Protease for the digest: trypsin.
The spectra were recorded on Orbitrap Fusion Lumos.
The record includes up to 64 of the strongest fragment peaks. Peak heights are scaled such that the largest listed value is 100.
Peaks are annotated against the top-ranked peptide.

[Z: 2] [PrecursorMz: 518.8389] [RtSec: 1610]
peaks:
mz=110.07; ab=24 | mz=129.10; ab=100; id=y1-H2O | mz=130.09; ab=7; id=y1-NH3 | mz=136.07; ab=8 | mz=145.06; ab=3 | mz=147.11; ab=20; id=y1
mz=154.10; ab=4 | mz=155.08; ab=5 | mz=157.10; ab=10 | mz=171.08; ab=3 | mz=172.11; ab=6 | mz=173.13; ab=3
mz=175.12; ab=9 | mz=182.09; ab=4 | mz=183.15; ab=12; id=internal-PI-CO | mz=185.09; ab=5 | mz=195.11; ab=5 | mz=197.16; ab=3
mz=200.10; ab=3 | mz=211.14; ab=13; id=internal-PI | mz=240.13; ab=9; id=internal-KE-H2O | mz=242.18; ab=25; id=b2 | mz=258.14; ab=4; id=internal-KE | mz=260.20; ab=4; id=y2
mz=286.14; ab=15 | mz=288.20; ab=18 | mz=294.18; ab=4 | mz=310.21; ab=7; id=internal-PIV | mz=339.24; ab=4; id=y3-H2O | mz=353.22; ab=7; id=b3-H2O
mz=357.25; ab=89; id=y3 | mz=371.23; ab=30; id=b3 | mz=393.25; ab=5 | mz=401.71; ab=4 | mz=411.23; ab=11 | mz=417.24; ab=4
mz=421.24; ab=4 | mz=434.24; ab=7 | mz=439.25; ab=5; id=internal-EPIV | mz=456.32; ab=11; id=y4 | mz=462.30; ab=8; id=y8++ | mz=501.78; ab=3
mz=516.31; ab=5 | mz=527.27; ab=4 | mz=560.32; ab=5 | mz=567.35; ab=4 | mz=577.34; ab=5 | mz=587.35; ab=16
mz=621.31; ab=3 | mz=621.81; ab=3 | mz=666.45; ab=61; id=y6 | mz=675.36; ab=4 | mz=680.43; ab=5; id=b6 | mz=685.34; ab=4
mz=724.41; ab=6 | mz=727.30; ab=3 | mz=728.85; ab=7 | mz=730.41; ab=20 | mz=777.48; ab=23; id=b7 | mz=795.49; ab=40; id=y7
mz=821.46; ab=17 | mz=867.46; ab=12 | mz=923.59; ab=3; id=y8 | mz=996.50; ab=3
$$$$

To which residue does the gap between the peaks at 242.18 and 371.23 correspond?
With a residue mass of 129.04, glutamate (E) matches the gap of 129.05.

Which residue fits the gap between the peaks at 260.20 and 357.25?
The step is 97.05; proline (P) has residue mass 97.05 and matches it.

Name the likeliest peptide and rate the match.
LKEPIVPIK
Match probability: 0.99